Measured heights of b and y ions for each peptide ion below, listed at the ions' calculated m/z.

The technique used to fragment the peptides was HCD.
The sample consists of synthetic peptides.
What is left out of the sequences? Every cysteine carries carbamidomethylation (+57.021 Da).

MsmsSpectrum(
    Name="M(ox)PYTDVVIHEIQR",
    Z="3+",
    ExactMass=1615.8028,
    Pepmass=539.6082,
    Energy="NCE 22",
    peaks=[(245.095,18,"b2"),(341.685,33,"y5++"),(398.227,15,"y6++"),(408.159,9,"b3"),(416.262,9,"y3"),(447.761,21,"y7++"),(497.296,15,"y8++"),(536.760,24,"b9++"),(545.304,27,"y4"),(554.809,45,"y9++"),(601.282,9,"b10++"),(605.333,100,"y10++"),(624.233,12,"b5"),(682.363,33,"y5"),(686.865,97,"y11++"),(723.302,12,"b6"),(735.391,76,"y12++"),(795.447,12,"y6"),(822.370,18,"b7"),(935.454,9,"b8")]
)

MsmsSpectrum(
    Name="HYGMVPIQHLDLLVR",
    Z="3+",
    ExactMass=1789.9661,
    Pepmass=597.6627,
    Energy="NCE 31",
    peaks=[(175.119,25,"y1"),(274.187,3,"y2"),(301.130,70,"b2"),(343.160,18,"b6++"),(358.151,4,"b3"),(387.271,4,"y3"),(433.266,38,"y7++"),(489.191,18,"b4"),(497.296,10,"y8++"),(500.355,29,"y4"),(532.261,19,"b9++"),(553.838,3,"y9++"),(588.260,95,"b5"),(588.803,10,"b10++"),(602.364,100,"y10++"),(615.382,58,"y5"),(646.316,10,"b11++"),(651.898,19,"y11++"),(685.313,5,"b6"),(702.858,4,"b12++"),(728.466,70,"y6"),(745.929,35,"y13++"),(798.397,35,"b7"),(827.461,19,"y14++"),(865.525,78,"y7"),(926.455,38,"b8"),(993.584,28,"y8"),(1106.668,9,"y9"),(1203.721,47,"y10")]
)

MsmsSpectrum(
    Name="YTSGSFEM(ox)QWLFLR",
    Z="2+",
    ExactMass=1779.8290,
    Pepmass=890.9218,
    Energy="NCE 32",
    peaks=[(175.119,65,"y1"),(265.118,32,"b2"),(288.203,53,"y2"),(435.271,100,"y3"),(548.355,71,"y4"),(734.435,54,"y5"),(862.493,45,"y6"),(1009.529,44,"y7"),(1138.571,42,"y8"),(1285.640,22,"y9"),(1372.672,11,"y10"),(1429.693,16,"y11"),(1516.725,31,"y12")]
)

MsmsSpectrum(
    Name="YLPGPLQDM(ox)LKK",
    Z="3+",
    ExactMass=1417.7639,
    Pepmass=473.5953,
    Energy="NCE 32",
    peaks=[(147.113,19,"y1"),(268.167,5,"y4++"),(275.208,9,"y2"),(277.155,19,"b2"),(388.292,3,"y3"),(446.252,2,"y7++"),(494.778,38,"y8++"),(523.289,34,"y9++"),(535.327,9,"y4"),(571.816,100,"y10++"),(628.358,2,"y11++"),(650.354,13,"y5"),(778.413,17,"y6"),(891.497,11,"y7"),(988.550,9,"y8"),(1045.571,16,"y9")]
)

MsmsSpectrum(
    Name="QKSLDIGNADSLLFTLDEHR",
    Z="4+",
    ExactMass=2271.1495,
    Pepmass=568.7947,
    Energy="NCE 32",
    peaks=[(175.119,15,"y1"),(186.087,6,"y4+++"),(257.161,2,"b2"),(286.656,4,"b5++"),(312.178,26,"y2"),(335.169,5,"y5++"),(344.193,4,"b3"),(371.708,1,"b7++"),(385.693,9,"y6++"),(428.730,3,"b8++"),(441.220,24,"y3"),(457.277,3,"b4"),(459.227,23,"y7++"),(515.769,21,"y8++"),(556.247,46,"y4"),(565.278,3,"b11++"),(572.304,37,"b5"),(615.828,15,"y10++"),(669.331,47,"y5"),(673.341,16,"y11++"),(678.362,1,"b13++"),(685.388,5,"b6"),(708.859,12,"y12++"),(715.371,1,"y19+++"),(742.409,7,"b7"),(765.881,5,"y13++"),(770.379,85,"y6"),(794.392,10,"y14++"),(856.452,3,"b8"),(917.448,100,"y7"),(1008.505,2,"y18++"),(1030.532,41,"y8"),(1042.516,1,"b10"),(1143.616,7,"y9"),(1230.648,4,"y10"),(1345.675,2,"y11")]
)

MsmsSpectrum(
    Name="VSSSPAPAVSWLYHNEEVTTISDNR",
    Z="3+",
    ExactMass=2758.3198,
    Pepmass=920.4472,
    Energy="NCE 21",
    peaks=[(187.108,20,"b2"),(289.162,8,"y2"),(361.172,20,"b4"),(491.221,8,"y4"),(529.262,12,"b6"),(806.400,8,"y7"),(905.469,8,"y8"),(982.461,12,"y16++"),(1116.040,60,"y19++"),(1151.559,16,"y20++"),(1200.085,100,"y21++"),(1243.601,12,"y22++"),(1287.117,32,"y23++"),(1330.633,12,"y24++")]
)

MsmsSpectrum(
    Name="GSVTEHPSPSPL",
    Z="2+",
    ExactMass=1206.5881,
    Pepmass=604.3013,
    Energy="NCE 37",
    peaks=[(145.061,2,"b2"),(229.155,100,"y2"),(316.187,3,"y3"),(345.177,2,"b4"),(413.239,5,"y4"),(474.219,2,"b5"),(500.271,1,"y5"),(597.324,6,"y6"),(611.278,27,"b6"),(708.331,3,"b7"),(734.383,2,"y7"),(795.363,8,"b8"),(863.426,1,"y8"),(892.416,1,"b9"),(964.473,7,"y9"),(979.448,14,"b10")]
)

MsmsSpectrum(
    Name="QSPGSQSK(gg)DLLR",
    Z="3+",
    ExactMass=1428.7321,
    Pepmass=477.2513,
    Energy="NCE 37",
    peaks=[(175.119,34,"y1"),(216.098,15,"b2"),(288.203,25,"y2"),(370.172,13,"b4"),(379.730,1,"y5++"),(401.287,50,"y3"),(423.246,2,"y6++"),(457.204,6,"b5"),(516.314,100,"y4"),(530.791,6,"y8++"),(607.828,13,"y10++"),(758.452,16,"y5"),(845.484,40,"y6"),(973.543,6,"y7"),(1060.575,11,"y8"),(1117.596,24,"y9")]
)

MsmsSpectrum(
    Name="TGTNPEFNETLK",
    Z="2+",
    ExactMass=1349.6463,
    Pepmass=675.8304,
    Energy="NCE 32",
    peaks=[(147.113,11,"y1"),(159.076,21,"b2"),(260.124,13,"b3"),(260.197,5,"y2"),(361.245,7,"y3"),(374.167,11,"b4"),(489.251,35,"y8++"),(490.287,5,"y4"),(546.272,2,"y9++"),(604.330,11,"y5"),(751.398,22,"y6"),(880.441,14,"y7"),(977.494,100,"y8"),(1091.537,10,"y9"),(1192.584,2,"y10")]
)